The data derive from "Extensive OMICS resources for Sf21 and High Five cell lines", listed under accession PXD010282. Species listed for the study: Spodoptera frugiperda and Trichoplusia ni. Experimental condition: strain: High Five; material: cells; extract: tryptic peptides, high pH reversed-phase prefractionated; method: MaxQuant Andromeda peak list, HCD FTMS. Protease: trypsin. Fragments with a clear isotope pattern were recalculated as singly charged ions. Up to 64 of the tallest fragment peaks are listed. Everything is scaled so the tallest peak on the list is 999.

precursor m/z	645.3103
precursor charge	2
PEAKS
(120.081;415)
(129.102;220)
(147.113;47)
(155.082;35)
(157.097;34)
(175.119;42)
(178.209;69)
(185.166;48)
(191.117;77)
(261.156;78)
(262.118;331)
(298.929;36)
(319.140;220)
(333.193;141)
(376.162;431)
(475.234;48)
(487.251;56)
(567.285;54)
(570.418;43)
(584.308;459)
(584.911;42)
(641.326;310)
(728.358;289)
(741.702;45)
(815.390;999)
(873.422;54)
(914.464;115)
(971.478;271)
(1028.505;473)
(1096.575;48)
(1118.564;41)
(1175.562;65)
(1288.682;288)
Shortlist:
1) (+43.01)-AFGGVSSGPPENK (90%)
Chemical formula: C55H84N16O20
Theoretical neutral mass: 1288.6048 Da
Precursor error: +1.0 ppm
Explained intensity: 83%
Backbone bonds with an ion: 11 of 12
Neutral mass: 1288.606 Da
Order not fixed by the main ion series: P10-E11
Peak assignments:
imm. F: 120.081
y1-H2O: 129.102
y1: 147.113
GP internal: 155.082
GV internal: 157.097
y2: 261.156
b2: 262.118
b3: 319.140
b4: 376.162
b5: 475.234
y4: 487.251
y5: 584.308
y6: 641.326
y7: 728.358
y8: 815.390
y9: 914.464
y10: 971.478
y11: 1028.505
y12: 1175.562